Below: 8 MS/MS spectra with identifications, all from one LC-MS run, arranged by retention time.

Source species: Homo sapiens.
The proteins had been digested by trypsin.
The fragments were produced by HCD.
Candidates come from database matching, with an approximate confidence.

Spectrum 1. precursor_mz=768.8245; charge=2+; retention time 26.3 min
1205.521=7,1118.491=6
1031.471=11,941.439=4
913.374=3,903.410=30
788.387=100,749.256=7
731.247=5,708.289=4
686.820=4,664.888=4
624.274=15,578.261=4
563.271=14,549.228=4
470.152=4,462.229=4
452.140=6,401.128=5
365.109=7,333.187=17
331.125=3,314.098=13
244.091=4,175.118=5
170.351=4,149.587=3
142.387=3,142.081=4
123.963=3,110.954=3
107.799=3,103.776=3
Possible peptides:
- EN[Deamidated]SSSQDPQTEGTR (confidence 0.99)
Mods: deamidation on N2
Cleavages seen: 7 of 13
Identified fragments: [(175.118, "y1+"), (244.091, "internal QD"), (314.098, "b3-H2O+"), (331.125, "internal SQD"), (333.187, "y3+"), (401.128, "b4-H2O+"), (462.229, "y4+"), (563.271, "y5+"), (731.247, "b7-H2O+"), (749.256, "b7+"), (788.387, "y7+"), (903.410, "y8+"), (1031.471, "y9+")]

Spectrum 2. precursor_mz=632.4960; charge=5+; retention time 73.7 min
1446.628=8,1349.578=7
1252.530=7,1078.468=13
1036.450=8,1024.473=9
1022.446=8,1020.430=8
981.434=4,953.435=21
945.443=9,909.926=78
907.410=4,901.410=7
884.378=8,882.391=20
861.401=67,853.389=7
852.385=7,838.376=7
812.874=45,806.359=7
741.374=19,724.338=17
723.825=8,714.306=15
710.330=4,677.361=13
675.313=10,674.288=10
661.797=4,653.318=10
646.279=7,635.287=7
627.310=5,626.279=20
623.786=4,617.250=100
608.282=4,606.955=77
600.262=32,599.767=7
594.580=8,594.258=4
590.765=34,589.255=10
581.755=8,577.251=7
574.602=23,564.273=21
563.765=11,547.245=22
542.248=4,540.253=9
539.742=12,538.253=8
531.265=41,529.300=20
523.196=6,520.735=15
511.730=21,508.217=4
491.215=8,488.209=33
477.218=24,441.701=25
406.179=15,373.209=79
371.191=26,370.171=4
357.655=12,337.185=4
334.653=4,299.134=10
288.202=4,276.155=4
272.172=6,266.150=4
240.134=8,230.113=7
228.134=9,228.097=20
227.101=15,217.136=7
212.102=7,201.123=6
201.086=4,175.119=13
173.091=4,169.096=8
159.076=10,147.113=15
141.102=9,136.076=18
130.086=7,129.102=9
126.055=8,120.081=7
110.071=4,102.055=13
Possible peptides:
- RSEDEPPAASASAAPPPQRDEEEPDGVPEK (confidence 0.99)
Mods: none
Cleavages seen: 18 of 29
Identified fragments: [(102.055, "E immonium"), (129.102, "y1-H2O+"), (130.086, "y1-NH3+"), (141.102, "internal PA-CO"), (147.113, "y1+"), (159.076, "internal AS"), (169.096, "internal PA"), (212.102, "internal AAS-H2O"), (227.101, "internal EP"), (230.113, "internal AAS"), (240.134, "internal PAA"), (266.150, "internal PPA"), (276.155, "y2+"), (337.185, "internal PPAA"), (357.655, "b6++"), (371.191, "y7++"), (373.209, "y3+"), (406.179, "b7++"), (441.701, "b8++"), (477.218, "b9++"), (488.209, "b4+"), (511.730, "b10-H2O++"), (520.735, "b10++"), (529.300, "y5+"), (542.248, "y14+++"), (547.245, "b11-H2O++"), (574.602, "y15+++"), (589.255, "a5+"), (590.765, "b12-H2O++"), (599.767, "b12++"), (606.955, "y16+++"), (617.250, "b5+"), (626.279, "b13-H2O++"), (635.287, "b13++"), (661.797, "b14-H2O++"), (710.330, "b15-H2O++"), (714.306, "b6+"), (741.374, "y7+"), (812.874, "y14++"), (853.389, "y8-NH3+"), (861.401, "y15++"), (882.391, "b8+"), (901.410, "y16-NH3++"), (909.926, "y16++"), (945.443, "y17++"), (953.435, "b9+"), (1022.446, "b10-H2O+"), (1024.473, "y19++"), (1252.530, "b13-NH3+")]

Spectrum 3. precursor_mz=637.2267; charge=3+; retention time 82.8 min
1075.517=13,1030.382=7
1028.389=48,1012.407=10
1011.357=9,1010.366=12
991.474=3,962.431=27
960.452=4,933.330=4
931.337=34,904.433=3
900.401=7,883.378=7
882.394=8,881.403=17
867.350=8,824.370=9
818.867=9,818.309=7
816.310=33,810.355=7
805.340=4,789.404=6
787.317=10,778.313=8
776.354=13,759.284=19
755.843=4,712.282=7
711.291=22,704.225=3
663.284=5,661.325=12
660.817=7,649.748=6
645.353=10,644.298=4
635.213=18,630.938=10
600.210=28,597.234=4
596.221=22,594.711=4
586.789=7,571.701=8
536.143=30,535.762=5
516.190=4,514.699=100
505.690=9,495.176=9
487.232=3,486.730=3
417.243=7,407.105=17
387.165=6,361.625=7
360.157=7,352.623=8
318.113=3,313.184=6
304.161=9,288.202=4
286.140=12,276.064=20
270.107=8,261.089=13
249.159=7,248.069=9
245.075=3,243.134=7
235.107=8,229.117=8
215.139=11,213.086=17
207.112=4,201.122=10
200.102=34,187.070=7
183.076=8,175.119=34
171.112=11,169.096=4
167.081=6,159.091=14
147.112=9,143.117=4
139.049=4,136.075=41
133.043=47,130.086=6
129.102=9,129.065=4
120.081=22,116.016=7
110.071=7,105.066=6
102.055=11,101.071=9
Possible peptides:
- C[Carbamidomethyl]DMEVSC[Carbamidomethyl]PDGYTC[Carbamidomethyl]C[Carbamidomethyl]R (confidence 0.99)
Mods: carbamidomethylation on C1, carbamidomethylation on C7, carbamidomethylation on C13 and carbamidomethylation on C14
Cleavages seen: 12 of 14
Identified fragments: [(102.055, "E immonium"), (133.043, "a1+"), (136.075, "Y immonium"), (175.119, "y1+"), (201.122, "internal EV-CO"), (213.086, "internal PD"), (229.117, "internal EV"), (248.069, "a2+"), (261.089, "internal ME"), (270.107, "internal PDG"), (276.064, "b2+"), (360.157, "internal MEV"), (407.105, "b3+"), (495.176, "y3+"), (505.690, "y8-H2O++"), (514.699, "y8++"), (536.143, "b4+"), (594.711, "y9++"), (596.221, "y4+"), (635.213, "b5+"), (704.225, "b6-H2O+"), (759.284, "y5+"), (816.310, "y6+"), (931.337, "y7+"), (1010.366, "y8-H2O+"), (1011.357, "y8-NH3+"), (1028.389, "y8+")]

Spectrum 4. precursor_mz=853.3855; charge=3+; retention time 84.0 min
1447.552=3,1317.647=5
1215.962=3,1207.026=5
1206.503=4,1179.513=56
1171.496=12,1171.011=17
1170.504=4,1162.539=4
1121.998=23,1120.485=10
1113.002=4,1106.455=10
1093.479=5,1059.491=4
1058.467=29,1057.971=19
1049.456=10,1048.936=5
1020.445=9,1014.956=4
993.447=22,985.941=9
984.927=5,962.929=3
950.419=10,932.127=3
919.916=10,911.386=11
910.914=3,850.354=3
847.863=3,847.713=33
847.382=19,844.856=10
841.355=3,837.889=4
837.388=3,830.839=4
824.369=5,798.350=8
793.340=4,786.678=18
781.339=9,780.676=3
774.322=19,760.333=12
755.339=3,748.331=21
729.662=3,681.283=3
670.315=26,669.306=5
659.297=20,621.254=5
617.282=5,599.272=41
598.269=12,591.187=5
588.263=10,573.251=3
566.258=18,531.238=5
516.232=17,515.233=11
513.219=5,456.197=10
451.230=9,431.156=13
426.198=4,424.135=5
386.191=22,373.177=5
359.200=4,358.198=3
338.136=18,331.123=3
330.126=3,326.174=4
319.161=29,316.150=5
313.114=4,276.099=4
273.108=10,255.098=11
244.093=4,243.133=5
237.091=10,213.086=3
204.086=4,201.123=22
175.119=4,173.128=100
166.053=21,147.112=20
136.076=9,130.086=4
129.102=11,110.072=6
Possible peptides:
- SLDGAEFSRPASVSENHDAGPDGDK (confidence 0.99)
Mods: none
Cleavages seen: 17 of 24
Identified fragments: [(110.072, "H immonium"), (129.102, "y1-H2O+"), (130.086, "y1-NH3+"), (147.112, "y1+"), (173.128, "a2+"), (201.123, "b2+"), (213.086, "internal PD"), (244.093, "internal EN"), (313.114, "internal SEN-H2O"), (316.150, "b3+"), (319.161, "y3+"), (331.123, "internal SEN"), (373.177, "b4+"), (426.198, "b5-H2O+"), (456.197, "y9++"), (513.219, "y10++"), (531.238, "y5+"), (573.251, "b6+"), (588.263, "y6+"), (621.254, "y12++"), (659.297, "y7+"), (748.331, "y22+++"), (774.322, "y8+"), (786.678, "y23+++"), (798.350, "y16++"), (824.369, "y24+++"), (847.382, "p-H2O+++"), (847.713, "p-NH3+++"), (910.914, "y18-H2O++"), (911.386, "y9+"), (919.916, "y18++"), (950.419, "b18++"), (984.927, "y19-NH3++"), (985.941, "b19++"), (993.447, "y19++"), (1049.456, "y20-NH3++"), (1057.971, "y20++"), (1058.467, "y20++ isotope"), (1093.479, "y21++"), (1113.002, "y22-H2O++"), (1120.485, "b22++"), (1121.998, "y22++"), (1170.504, "y23-H2O++"), (1171.011, "y23-NH3++"), (1179.513, "y23++"), (1206.503, "b24++"), (1317.647, "b13+")]

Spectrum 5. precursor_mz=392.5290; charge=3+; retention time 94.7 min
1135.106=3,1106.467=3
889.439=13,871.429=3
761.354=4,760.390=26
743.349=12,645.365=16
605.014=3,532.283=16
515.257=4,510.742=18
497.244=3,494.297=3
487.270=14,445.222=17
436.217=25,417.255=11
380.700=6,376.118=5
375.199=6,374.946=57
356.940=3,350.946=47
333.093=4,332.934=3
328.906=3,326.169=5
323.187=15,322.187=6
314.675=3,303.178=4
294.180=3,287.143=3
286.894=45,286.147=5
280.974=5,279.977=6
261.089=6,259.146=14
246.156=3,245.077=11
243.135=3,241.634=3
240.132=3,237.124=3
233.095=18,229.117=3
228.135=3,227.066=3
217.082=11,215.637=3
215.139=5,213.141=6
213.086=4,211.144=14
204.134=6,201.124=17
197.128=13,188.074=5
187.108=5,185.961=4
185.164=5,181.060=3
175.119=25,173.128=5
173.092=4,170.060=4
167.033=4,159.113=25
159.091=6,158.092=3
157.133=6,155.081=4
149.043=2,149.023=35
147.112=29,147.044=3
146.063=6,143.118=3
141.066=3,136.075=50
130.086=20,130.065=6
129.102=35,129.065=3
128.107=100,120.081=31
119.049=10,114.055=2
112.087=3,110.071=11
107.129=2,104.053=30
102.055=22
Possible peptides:
- [Acetyl]-LMEDLDRNK (confidence 0.99)
Mods: acetylation on the N-terminus
Cleavages seen: 7 of 8
Identified fragments: [(102.055, "E immonium"), (104.053, "M immonium"), (112.087, "R-NH3 immonium"), (128.107, "a1+"), (129.102, "y1-H2O+"), (130.086, "y1-NH3+"), (147.112, "y1+"), (259.146, "a2+"), (287.143, "b2+"), (314.675, "y5-NH3++"), (323.187, "y5++"), (376.118, "internal MED"), (380.700, "y6++"), (417.255, "y3+"), (436.217, "y7-H2O++"), (445.222, "y7++"), (510.742, "y8++"), (515.257, "y4-NH3+"), (532.283, "y4+"), (645.365, "y5+"), (760.390, "y6+"), (871.429, "y7-H2O+"), (889.439, "y7+")]

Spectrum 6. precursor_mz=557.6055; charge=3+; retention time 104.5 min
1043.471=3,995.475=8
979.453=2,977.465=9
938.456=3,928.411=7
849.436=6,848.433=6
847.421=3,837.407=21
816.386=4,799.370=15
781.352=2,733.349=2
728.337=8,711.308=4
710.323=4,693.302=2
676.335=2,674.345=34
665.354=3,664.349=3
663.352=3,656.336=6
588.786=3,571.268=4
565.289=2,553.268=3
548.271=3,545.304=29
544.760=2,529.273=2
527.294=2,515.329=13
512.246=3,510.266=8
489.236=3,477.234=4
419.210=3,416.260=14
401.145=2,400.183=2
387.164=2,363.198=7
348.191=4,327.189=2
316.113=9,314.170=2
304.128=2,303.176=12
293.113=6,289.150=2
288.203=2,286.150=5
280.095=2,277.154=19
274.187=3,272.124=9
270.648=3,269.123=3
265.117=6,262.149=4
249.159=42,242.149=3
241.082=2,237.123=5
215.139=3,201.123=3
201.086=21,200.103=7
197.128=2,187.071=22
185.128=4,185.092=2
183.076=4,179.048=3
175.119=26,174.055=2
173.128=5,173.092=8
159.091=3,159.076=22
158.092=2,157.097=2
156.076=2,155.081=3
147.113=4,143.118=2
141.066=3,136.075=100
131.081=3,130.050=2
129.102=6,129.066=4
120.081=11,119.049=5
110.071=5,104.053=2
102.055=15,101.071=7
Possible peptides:
- YLAEAQGTYEELQR (confidence 0.99)
Mods: none
Cleavages seen: 12 of 13
Identified fragments: [(101.071, "Q immonium"), (102.055, "E immonium"), (131.081, "internal GT-CO"), (136.075, "Y immonium"), (141.066, "internal GT-H2O"), (158.092, "y1-NH3+"), (159.076, "internal GT"), (173.092, "internal AE-CO"), (175.119, "y1+"), (183.076, "internal AE-H2O"), (185.128, "internal LA"), (200.103, "internal AQ"), (201.086, "internal AE"), (237.123, "internal TY-CO"), (242.149, "internal LQ"), (249.159, "a2+"), (265.117, "internal TY"), (272.124, "internal AEA"), (277.154, "b2+"), (286.150, "y2-NH3+"), (293.113, "internal YE"), (303.176, "y2+"), (314.170, "internal LAE"), (348.191, "b3+"), (400.183, "internal AEAQ"), (416.260, "y3+"), (419.210, "y6++"), (477.234, "b4+"), (489.236, "y8-H2O++"), (527.294, "y4-H2O+"), (545.304, "y4+"), (548.271, "b5+"), (553.268, "y9-H2O++"), (588.786, "y10-H2O++"), (656.336, "y5-H2O+"), (674.345, "y5+"), (676.335, "b6+"), (733.349, "b7+"), (816.386, "b8-H2O+"), (837.407, "y6+"), (938.456, "y7+"), (977.465, "y8-H2O+"), (979.453, "b9-H2O+"), (995.475, "y8+")]

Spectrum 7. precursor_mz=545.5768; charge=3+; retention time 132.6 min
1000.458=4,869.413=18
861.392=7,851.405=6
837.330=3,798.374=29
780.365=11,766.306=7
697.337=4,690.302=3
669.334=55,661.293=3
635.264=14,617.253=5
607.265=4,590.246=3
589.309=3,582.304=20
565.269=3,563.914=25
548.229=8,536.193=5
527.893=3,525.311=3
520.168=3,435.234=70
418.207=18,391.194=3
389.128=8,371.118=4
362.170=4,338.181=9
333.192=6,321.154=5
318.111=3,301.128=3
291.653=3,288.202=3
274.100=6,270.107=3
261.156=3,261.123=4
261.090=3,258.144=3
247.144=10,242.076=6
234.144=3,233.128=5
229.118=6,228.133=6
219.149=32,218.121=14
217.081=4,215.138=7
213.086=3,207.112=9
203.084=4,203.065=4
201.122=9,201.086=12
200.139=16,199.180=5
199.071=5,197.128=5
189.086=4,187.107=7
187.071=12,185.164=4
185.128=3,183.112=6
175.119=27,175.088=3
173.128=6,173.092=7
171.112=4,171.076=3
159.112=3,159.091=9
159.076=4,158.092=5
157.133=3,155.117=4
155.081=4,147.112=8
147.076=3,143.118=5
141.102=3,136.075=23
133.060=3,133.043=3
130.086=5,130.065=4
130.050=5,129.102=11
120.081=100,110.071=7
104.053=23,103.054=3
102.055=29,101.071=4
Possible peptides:
- FVDSGEMAESFPYR (confidence 0.99)
Mods: none
Cleavages seen: 10 of 13
Identified fragments: [(102.055, "E immonium"), (104.053, "M immonium"), (120.081, "F immonium"), (136.075, "Y immonium"), (158.092, "y1-NH3+"), (159.076, "internal GE-CO"), (173.092, "internal AE-CO"), (175.088, "internal MA-CO"), (175.119, "y1+"), (187.071, "internal GE"), (189.086, "internal ES-CO"), (199.071, "internal ES-H2O"), (201.086, "internal AE"), (203.065, "internal DS"), (203.084, "internal MA"), (217.081, "internal ES"), (218.121, "y3++"), (219.149, "a2+"), (233.128, "internal PY-CO"), (247.144, "b2+"), (261.090, "internal EM"), (261.123, "internal PY"), (274.100, "internal SGE"), (291.653, "y4++"), (318.111, "internal GEM"), (321.154, "y2-NH3+"), (338.181, "y2+"), (362.170, "b3+"), (389.128, "internal DSGE"), (418.207, "y3-NH3+"), (435.234, "y3+"), (582.304, "y4+"), (617.253, "b6-H2O+"), (635.264, "b6+"), (669.334, "y5+"), (766.306, "b7+"), (780.365, "y6-H2O+"), (798.374, "y6+"), (851.405, "y7-H2O+"), (869.413, "y7+"), (1000.458, "y8+")]

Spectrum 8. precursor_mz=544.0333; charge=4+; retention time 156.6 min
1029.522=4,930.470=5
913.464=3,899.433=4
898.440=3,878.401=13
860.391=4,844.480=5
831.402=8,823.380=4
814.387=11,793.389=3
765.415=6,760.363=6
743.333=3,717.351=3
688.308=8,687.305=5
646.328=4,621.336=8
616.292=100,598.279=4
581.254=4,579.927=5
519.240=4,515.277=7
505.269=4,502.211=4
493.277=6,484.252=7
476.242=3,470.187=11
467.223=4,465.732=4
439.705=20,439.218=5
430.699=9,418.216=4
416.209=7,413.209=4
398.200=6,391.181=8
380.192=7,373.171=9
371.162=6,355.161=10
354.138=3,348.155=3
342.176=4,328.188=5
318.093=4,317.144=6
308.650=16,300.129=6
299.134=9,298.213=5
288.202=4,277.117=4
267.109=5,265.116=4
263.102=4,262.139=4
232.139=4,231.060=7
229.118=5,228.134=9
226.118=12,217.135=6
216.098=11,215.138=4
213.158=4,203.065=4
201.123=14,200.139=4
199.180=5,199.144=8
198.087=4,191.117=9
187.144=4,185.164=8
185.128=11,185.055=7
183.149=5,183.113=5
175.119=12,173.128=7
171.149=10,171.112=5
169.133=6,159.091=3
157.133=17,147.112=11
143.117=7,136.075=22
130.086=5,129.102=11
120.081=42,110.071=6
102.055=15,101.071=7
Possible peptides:
- INNAAFEAVVVTNTIPQEDK (confidence 0.99)
Mods: none
Cleavages seen: 13 of 19
Identified fragments: [(101.071, "Q immonium"), (102.055, "E immonium"), (120.081, "F immonium"), (129.102, "y1-H2O+"), (130.086, "y1-NH3+"), (147.112, "y1+"), (200.139, "a2+"), (228.134, "b2+"), (262.139, "y2+"), (298.213, "internal VVV"), (299.134, "internal TNT-H2O"), (300.129, "internal NNA"), (308.650, "y5++"), (317.144, "internal TNT"), (342.176, "b3+"), (348.155, "internal AFE"), (355.161, "internal PQE"), (373.171, "y3-H2O+"), (391.181, "y3+"), (413.209, "b4+"), (467.223, "b5-NH3+"), (470.187, "internal PQED"), (484.252, "b5+"), (502.211, "y4-NH3+"), (519.240, "y4+"), (598.279, "y5-H2O+"), (616.292, "y5+"), (743.333, "b7-NH3+"), (760.363, "b7+"), (831.402, "b8+"), (930.470, "b9+"), (1029.522, "b10+")]